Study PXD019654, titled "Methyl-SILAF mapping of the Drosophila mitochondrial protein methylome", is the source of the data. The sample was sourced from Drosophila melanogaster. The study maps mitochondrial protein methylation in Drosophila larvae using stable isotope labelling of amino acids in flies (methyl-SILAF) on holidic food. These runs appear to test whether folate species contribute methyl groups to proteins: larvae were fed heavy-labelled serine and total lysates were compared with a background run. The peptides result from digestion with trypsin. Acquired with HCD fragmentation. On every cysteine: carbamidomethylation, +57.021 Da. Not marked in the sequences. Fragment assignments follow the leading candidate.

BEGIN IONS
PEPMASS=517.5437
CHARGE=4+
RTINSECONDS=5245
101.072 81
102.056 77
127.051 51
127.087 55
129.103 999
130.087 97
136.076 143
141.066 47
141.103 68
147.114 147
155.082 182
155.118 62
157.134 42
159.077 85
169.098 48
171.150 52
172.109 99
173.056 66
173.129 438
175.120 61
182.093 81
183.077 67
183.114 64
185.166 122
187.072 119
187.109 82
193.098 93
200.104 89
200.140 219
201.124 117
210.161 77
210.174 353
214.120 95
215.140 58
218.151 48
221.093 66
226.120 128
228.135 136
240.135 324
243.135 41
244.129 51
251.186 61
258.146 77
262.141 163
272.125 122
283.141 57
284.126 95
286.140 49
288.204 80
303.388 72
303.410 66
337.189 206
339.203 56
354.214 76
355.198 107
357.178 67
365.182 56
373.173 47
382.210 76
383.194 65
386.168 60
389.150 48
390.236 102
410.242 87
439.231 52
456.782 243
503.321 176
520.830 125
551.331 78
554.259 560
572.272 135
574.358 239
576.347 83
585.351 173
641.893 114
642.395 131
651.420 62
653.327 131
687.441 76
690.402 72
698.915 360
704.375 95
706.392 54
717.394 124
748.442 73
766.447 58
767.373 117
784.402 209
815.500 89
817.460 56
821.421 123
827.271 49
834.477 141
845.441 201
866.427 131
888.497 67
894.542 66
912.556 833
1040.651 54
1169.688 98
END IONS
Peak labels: 147.114: y1+; 262.141: y2+; 390.236: y3+; 503.321: y4+; 574.358: y5+; 687.441: y6+; 815.500: y8+; 912.556: y9+; 456.782: y9++; 1040.651: y10+; 520.830: y10++; 1169.688: y11+; 585.351: y11++; 641.893: y12++; 698.915: y13++; 834.477: y16++; 200.104: b2+; 572.272: b6+; 129.103: y1-H2O+; 130.087: y1-NH3+; 244.129: y2-H2O+; 187.109: y3-NH3++; 894.542: y9-H2O+; 576.347: y11-H2O++; 690.402: y13-NH3++; 182.093: b2-H2O+; 183.077: b2-NH3+; 283.141: b3-H2O+; 284.126: b3-NH3+; 382.210: b4-H2O+; 383.194: b4-NH3+; 439.231: b5-H2O+; 554.259: b6-H2O+; 653.327: b7-H2O+; 767.373: b8-H2O+; 101.072: a1+; 172.109: a2+; 127.087: internal-PG-CO; 155.082: internal-PG; 173.056: internal-GD; 173.129: internal-TV-CO; 183.114: internal-TV-H2O; 200.140: internal-NI-CO; 201.124: internal-TV; 214.120: internal-VN; 215.140: internal-IE-CO; 226.120: internal-PGA; 228.135: internal-NI; 240.135: internal-EK-H2O; 243.135: internal-IE; 258.146: internal-EK; 272.125: internal-VGD; 337.189: internal-EKP-H2O; 339.203: internal-PGAL; 354.214: internal-KPGA; 355.198: internal-EKP; 357.178: internal-NIE; 373.173: internal-TVGD; 386.168: internal-GDVN; 410.242: internal-PGALA; 102.056: immonium E; 642.395: y12++ isotope
Match: QATVGDVNIEKPGALALKDK
Chance of being right: 0.99
Calculated monoisotopic mass: 2066.1372 Da
Precursor error: +4.1 ppm
Matched intensity: 74%
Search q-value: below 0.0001